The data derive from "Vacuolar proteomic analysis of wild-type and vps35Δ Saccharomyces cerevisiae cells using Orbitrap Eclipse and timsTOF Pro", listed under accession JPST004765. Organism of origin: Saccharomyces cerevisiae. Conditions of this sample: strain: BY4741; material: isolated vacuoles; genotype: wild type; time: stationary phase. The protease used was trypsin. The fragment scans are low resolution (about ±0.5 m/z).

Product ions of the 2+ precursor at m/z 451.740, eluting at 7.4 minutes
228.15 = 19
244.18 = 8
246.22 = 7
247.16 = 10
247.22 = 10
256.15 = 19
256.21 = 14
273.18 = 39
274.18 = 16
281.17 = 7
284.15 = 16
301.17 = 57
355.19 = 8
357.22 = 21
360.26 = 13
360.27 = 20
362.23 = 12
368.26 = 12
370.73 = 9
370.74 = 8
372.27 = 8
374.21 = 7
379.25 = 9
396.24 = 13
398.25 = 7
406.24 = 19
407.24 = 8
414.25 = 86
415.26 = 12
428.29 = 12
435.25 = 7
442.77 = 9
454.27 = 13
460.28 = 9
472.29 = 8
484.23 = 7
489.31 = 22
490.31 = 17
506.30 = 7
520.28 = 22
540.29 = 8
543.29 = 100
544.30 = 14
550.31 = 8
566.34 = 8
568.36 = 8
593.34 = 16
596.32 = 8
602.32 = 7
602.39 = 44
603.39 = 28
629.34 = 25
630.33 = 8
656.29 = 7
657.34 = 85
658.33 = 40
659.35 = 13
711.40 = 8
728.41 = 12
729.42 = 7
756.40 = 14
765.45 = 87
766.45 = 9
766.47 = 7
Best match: HYIENVK
How sure: confident, 99%
Elemental formula: C41H63N11O12; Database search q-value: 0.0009; From protein: Peptidyl-prolyl cis-trans isomerase D (CPR5, P35176); Location: 171-177; Protein's organism: Saccharomyces cerevisiae; Measured neutral mass: 901.465 Da; Cleavage: one end was not made by the enzyme; Order not shown by the fragments: none
Peak assignments: 246.22 -> y2+; 273.18 -> a2+; 301.17 -> b2+; 360.27 -> y3+; 396.24 -> b3-H2O+; 414.25 -> b3+; 415.26 -> b3+ 13C; 442.77 -> prec-H2O++; 472.29 -> y4-NH3+; 489.31 -> y4+; 543.29 -> b4+; 544.30 -> b4+ 13C; 602.39 -> y5+; 657.34 -> b5+; 658.33 -> b5+ 13C; 756.40 -> b6+; 765.45 -> y6+; 766.45 -> y6+ 13C